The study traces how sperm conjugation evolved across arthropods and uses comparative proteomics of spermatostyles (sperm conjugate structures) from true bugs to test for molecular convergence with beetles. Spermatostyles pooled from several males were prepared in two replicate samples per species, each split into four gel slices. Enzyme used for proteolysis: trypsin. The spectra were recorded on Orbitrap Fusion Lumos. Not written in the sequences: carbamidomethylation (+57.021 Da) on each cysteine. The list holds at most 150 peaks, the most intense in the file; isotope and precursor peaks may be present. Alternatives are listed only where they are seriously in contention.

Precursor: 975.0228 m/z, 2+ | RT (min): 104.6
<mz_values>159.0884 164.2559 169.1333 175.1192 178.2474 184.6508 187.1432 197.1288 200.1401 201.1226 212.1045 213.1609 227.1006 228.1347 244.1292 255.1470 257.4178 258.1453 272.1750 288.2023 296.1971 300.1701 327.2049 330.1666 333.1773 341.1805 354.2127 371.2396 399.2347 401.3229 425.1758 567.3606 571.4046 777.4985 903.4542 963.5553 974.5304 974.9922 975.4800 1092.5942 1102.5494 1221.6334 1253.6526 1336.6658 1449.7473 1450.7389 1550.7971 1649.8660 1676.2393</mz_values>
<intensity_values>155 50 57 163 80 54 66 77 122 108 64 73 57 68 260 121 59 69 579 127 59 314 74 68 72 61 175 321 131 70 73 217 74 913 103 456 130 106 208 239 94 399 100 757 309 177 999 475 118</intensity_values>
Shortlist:
* WLVTLDEEGEPLPVPVR: 0.99
Mods: none
Theoretical neutral mass: 1948.0306 Da
Explained intensity: 74%
Backbone bonds with an ion: 11 of 16
Protein: 26S proteasome non-ATPase regulatory subunit RPN1 C-terminal domain-containing protein (g.27578, A0A1B6FE20)
Annotated peaks: 1550.7971 (y14), 777.4985 (y7), 1336.6658 (y12), 272.1750 (a2), 1649.8660 (y15), 963.5553 (y9), 1221.6334 (y11), 371.2396 (y3), 300.1701 (b2), 1449.7473 (y13), 1092.5942 (y10), 567.3606 (y5), 1450.7389 (y13 iso1), 354.2127 (y3-NH3), 175.1192 (y1), 159.0884 (imm W), 399.2347 (b3), 201.1226 (VT internal), 197.1288 (PV internal), 330.1666 (TLD internal), 296.1971 (VPV internal), 227.1006 (EP internal), 169.1333 (PV-CO internal)